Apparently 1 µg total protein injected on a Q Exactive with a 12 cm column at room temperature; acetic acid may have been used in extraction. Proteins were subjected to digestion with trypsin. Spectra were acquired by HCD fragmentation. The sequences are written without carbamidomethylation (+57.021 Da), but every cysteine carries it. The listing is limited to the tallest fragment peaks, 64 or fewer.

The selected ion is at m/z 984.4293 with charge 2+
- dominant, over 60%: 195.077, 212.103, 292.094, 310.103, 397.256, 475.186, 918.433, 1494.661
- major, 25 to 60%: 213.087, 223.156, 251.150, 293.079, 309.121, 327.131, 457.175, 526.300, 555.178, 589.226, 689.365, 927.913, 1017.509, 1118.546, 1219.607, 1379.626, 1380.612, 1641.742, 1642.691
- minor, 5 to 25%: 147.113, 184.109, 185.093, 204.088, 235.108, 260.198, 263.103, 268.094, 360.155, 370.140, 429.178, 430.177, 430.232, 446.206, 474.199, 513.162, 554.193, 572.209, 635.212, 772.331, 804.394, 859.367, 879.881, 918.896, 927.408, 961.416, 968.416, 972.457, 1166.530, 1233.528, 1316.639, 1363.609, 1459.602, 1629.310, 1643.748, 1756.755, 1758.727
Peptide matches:
* NPDFDCTTVNDYEHIK: 99%
Theoretical neutral mass: 1966.8367 Da; Error: +3.7 ppm; Explained intensity: 70%; Bonds covered: 15 of 15; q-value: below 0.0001; Measured neutral mass: 1966.844 Da; Stretches of unproven order: none
Fragment assignments: 147.113 -> y1, 260.198 -> y2, 397.256 -> y3, 526.300 -> y4, 689.365 -> y5, 804.394 -> y6, 918.433 -> y7, 1017.509 -> y8, 1118.546 -> y9, 1219.607 -> y10, 1379.626 -> y11, 1494.661 -> y12, 1641.742 -> y13, 1756.755 -> y14, 927.408 -> y15 2+, 212.103 -> b2, 327.131 -> b3, 474.199 -> b4, 589.226 -> b5, 918.896 -> y15-NH3 2+, 195.077 -> b2-NH3, 309.121 -> b3-H2O, 310.103 -> b3-NH3, 457.175 -> b4-NH3, 184.109 -> a2, 446.206 -> a4, 185.093 -> internal PD-CO, 213.087 -> internal PD, 223.156 -> internal HI-CO, 235.108 -> internal DF-CO, 251.150 -> internal HI, 263.103 -> internal DF, 360.155 -> internal PDF, 430.177 -> internal YEH, 475.186 -> internal PDFD, 635.212 -> internal PDFDC